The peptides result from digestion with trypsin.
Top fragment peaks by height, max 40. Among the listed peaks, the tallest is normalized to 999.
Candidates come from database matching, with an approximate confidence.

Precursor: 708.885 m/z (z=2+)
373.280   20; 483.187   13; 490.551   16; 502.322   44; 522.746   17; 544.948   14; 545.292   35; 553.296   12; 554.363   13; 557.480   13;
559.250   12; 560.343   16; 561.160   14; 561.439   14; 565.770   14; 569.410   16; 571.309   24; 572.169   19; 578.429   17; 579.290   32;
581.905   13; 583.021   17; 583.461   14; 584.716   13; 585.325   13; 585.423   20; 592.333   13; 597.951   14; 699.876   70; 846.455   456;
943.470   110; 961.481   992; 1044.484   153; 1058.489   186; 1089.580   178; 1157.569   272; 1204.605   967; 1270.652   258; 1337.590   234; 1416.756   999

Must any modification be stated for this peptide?
Modifications to report: none.

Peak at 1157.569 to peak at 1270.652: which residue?
The spacing comes out at 113.083. That corresponds to leucine or isoleucine (L/I), residue mass 113.084.

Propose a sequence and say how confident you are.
{"IVDKDTNEELIK": "99%"}

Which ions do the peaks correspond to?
{"373.28": "y3", "502.32": "y4", "846.46": "y7", "961.48": "y8", "1089.58": "y9", "545.29": "y9++", "1204.61": "y10", "571.31": "b5", "1044.48": "b9", "522.75": "b9++", "1157.57": "b10", "579.29": "b10++", "1270.65": "b11", "943.47": "y8-H2O", "553.30": "b5-H2O", "699.88": "prec-H2O++", "1416.76": "prec"}

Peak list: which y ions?
y3, y4, y7, y8, y9 and y10.

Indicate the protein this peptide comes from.
Tellurium resistance protein terD (terD, Q186I7), residues 132 to 143.